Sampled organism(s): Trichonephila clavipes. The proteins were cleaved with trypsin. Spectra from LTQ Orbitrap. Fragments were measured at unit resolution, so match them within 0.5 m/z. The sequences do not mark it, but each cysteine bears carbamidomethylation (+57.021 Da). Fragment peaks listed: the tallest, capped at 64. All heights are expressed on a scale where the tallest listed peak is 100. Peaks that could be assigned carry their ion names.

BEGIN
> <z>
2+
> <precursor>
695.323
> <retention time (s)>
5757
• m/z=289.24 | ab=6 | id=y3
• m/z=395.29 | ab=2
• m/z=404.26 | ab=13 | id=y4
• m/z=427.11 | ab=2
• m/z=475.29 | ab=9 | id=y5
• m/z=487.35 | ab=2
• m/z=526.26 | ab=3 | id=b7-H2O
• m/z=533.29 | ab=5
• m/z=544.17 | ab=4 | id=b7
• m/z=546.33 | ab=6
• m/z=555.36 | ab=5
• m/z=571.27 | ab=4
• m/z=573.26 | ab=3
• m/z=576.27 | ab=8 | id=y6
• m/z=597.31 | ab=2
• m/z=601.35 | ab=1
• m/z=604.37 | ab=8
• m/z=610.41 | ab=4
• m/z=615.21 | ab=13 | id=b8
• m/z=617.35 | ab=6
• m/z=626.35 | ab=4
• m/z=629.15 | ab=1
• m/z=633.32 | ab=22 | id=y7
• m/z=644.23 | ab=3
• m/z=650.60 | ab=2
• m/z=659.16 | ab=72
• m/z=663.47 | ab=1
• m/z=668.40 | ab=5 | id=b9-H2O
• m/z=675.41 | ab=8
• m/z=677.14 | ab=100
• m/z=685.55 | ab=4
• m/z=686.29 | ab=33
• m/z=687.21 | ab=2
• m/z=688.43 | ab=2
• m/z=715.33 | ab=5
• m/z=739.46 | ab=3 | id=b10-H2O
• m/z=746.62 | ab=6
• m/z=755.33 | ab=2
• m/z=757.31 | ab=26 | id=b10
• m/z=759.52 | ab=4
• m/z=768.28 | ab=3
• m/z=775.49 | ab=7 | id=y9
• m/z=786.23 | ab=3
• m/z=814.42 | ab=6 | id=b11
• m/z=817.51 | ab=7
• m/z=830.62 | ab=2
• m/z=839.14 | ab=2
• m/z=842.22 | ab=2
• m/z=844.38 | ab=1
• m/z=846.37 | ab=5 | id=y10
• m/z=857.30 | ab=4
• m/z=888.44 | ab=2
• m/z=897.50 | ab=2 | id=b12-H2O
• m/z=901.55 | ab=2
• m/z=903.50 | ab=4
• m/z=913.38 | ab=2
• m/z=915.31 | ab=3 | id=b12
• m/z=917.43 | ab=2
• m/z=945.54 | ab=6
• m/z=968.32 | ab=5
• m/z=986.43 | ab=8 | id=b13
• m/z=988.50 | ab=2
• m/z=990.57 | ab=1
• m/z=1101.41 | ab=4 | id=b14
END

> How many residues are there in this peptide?
Residues: 17.

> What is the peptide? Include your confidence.
GADSAAAAAAGTADGGR
Conf.: 99%
Other candidates: none close

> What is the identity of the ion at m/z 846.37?
At m/z 846.37 the ion is y10, which denotes the last 10 residues (AAAGTADGGR), charge 1+.